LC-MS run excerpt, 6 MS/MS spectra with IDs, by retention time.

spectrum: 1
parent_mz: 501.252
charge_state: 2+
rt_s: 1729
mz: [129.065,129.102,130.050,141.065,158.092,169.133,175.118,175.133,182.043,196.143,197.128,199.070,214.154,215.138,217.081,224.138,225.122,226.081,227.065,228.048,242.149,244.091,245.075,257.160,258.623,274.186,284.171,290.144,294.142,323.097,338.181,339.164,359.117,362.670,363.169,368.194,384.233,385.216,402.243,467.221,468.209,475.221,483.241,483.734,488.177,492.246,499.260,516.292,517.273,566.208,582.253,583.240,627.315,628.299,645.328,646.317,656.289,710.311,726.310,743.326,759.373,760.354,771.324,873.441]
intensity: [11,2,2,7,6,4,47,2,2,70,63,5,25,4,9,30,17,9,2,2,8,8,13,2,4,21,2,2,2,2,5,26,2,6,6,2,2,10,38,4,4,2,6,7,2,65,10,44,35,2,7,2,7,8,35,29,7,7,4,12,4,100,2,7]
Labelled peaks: 175.118 y1; 274.186 y2; 402.243 y3; 517.273 y4; 646.317 y5; 760.354 y6; 873.441 y7; 242.149 b2; 158.092 y1-NH3; 257.160 y2-NH3; 384.233 y3-H2O; 385.216 y3-NH3; 499.260 y4-H2O; 628.299 y5-H2O; 743.326 y6-NH3; 224.138 b2-H2O; 225.122 b2-NH3; 338.181 b3-H2O; 339.164 b3-NH3; 467.221 b4-H2O; 468.209 b4-NH3; 582.253 b5-H2O; 710.311 b6-H2O; 214.154 a2; 492.246 prec-H2O^2; 217.081 int. EN(+0.98)-CO; 226.081 int. NE-H2O; 227.065 int. EN(+0.98)-H2O; 244.091 int. NE; 245.075 int. EN(+0.98); 359.117 int. NEN(+0.98)
Assignment: QLNEN(+0.98)QVR - 95%
Molecular formula: C40H68N14O16; Theoretical neutral mass: 1000.4938 Da; From protein: Serine/threonine-protein phosphatase 2A catalytic subunit beta isoform (PPP2CB, P62714); Protein positions: 22-29

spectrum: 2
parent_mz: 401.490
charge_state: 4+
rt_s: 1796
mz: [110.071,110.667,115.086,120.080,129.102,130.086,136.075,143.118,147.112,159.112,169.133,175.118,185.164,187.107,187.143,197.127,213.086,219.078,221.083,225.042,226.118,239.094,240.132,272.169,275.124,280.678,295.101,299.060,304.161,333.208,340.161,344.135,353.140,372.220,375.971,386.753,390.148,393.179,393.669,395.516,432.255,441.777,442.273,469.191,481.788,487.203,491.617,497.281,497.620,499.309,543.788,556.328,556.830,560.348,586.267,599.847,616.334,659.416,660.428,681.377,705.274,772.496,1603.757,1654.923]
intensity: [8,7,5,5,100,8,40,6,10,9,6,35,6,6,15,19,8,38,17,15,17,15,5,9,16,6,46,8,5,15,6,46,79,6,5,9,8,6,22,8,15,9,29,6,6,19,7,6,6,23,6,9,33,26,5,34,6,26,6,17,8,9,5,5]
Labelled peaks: 175.118 y1; 304.161 y2; 432.255 y3; 560.348 y4; 280.678 y4^2; 659.416 y5; 772.496 y6; 386.753 y6^2; 499.309 y8^2; 333.208 y8^3; 556.328 y10^2; 599.847 y11^2; 681.377 y12^2; 497.281 y13^3; 441.777 y7-H2O^2; 442.273 y7-NH3^2; 340.161 int. GGPQ; 136.075 Imm-Y; 497.620 y13^3 13C
Assignment: IKYSGGPQIVKKER - 90%
Molecular formula: C72H123N21O20; Theoretical neutral mass: 1601.9253 Da; From protein: Serine/threonine-protein phosphatase 2A 56 kDa regulatory subunit delta isoform (PPP2R5D, Q14738); Protein positions: 72-85

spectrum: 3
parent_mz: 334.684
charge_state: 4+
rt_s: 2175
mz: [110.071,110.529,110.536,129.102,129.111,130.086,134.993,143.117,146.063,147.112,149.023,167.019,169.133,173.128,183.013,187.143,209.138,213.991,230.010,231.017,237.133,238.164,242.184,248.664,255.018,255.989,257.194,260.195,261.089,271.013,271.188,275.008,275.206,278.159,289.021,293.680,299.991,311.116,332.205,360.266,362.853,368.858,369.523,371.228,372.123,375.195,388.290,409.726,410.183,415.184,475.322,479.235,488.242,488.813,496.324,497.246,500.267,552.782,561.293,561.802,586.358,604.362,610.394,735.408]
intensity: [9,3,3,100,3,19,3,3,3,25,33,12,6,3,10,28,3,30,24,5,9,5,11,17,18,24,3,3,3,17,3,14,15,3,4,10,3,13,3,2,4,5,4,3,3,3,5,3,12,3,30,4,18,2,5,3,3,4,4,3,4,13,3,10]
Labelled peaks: 147.112 y1; 275.206 y2; 388.290 y3; 475.322 y4; 238.164 y4^2; 604.362 y5; 735.408 y6; 497.246 y8^2; 561.293 y9^2; 129.102 y1-H2O; 130.086 y1-NH3; 257.194 y2-H2O; 586.358 y5-H2O; 293.680 y5-H2O^2; 488.242 y8-H2O^2; 552.782 y9-NH3^2; 187.143 a2; 371.228 int. LKE; 500.267 int. LKEE
Assignment: TLKEEMESLKK - 99%
Molecular formula: C57H102N14O20S; Theoretical neutral mass: 1334.7116 Da; From protein: CTTNBP2 N-terminal-like protein (CTTNBP2NL, Q9P2B4); Protein positions: 262-272

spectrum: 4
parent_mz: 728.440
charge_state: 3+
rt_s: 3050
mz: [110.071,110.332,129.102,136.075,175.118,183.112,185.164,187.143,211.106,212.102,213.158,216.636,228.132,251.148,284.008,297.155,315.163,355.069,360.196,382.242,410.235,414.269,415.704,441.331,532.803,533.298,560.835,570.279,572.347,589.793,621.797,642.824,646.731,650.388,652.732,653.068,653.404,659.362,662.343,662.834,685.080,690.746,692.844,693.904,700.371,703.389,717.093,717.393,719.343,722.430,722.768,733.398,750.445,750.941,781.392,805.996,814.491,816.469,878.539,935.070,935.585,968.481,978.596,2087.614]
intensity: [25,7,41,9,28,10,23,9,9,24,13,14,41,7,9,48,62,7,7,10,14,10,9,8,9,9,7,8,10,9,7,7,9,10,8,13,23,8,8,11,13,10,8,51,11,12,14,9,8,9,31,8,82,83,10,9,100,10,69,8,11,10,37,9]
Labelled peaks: 175.118 y1; 216.636 y3^2; 717.393 y6; 650.388 y12^2; 693.904 y13^2; 750.445 y14^2; 814.491 y15^2; 878.539 y16^2; 935.070 y17^2; 978.596 y18^2; 652.732 y18^3; 690.746 y19^3; 228.132 b2; 315.163 b3; 700.371 y6-NH3; 211.106 b2-NH3; 297.155 b3-H2O; 410.235 b4-H2O; 722.768 prec-NH3^3; 653.068 y18^3 13C; 653.404 y18^3 13C2; 750.941 y14^2 13C
Assignment: LNSIKKLSTIALALGVERTR - 99%
Molecular formula: C96H175N29O28; Theoretical neutral mass: 2182.3161 Da

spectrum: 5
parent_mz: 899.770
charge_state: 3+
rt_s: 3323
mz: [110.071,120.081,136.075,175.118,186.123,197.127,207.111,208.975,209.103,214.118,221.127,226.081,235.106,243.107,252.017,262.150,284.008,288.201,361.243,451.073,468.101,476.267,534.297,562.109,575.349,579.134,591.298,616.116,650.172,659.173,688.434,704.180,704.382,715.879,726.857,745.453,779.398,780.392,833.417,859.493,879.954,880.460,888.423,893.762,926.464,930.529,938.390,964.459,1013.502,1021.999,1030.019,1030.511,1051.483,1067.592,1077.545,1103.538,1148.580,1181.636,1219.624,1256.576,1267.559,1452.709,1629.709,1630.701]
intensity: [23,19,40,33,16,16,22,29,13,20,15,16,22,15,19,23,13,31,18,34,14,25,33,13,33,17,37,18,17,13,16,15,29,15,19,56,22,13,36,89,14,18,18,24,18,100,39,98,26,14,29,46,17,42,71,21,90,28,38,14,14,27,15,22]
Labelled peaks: 175.118 y1; 262.150 y2; 575.349 y5; 688.434 y6; 745.453 y7; 859.493 y8; 930.529 y9; 1067.592 y10; 534.297 y10^2; 1181.636 y11; 879.954 y16^2; 1030.019 y19^2; 1103.538 y20^2; 1630.701 b15; 893.762 prec-H2O^3; 243.107 int. ANG; 110.071 Imm-H; 120.081 Imm-F; 136.075 Imm-Y; 880.460 y16^2 13C
Assignment: (+42.01)-GAGYTFGQDISETFNHANGLTLVSR - 90%
Molecular formula: C118H177N33O40; Theoretical neutral mass: 2696.2831 Da

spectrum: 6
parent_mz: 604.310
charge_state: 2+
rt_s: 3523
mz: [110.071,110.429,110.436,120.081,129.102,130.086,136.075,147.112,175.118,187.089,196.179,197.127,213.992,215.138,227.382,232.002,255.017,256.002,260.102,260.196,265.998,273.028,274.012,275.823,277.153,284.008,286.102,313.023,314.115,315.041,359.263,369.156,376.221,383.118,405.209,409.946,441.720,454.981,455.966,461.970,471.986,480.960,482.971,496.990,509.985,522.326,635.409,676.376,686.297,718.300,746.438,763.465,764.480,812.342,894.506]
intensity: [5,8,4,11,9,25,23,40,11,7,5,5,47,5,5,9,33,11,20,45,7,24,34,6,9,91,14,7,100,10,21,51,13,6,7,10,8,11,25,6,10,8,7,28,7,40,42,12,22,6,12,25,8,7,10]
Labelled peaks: 147.112 y1; 260.196 y2; 359.263 y3; 522.326 y4; 635.409 y5; 763.465 y6; 894.506 y7; 314.115 b3; 686.297 b6; 129.102 y1-H2O; 130.086 y1-NH3; 746.438 y6-NH3; 376.221 int. LYV; 405.209 int. QLY; 136.075 Imm-Y
Assignment: (-17.03)-QAMMQLYVLK - 99%
Molecular formula: C55H90N12O14S2; Theoretical neutral mass: 1206.6141 Da; From protein: Striatin-interacting protein 1 (STRIP1, Q5VSL9); Protein positions: 706-715

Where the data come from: The sample was taken from Homo sapiens. Digestion: trypsin. Fragmentation was carried out by HCD.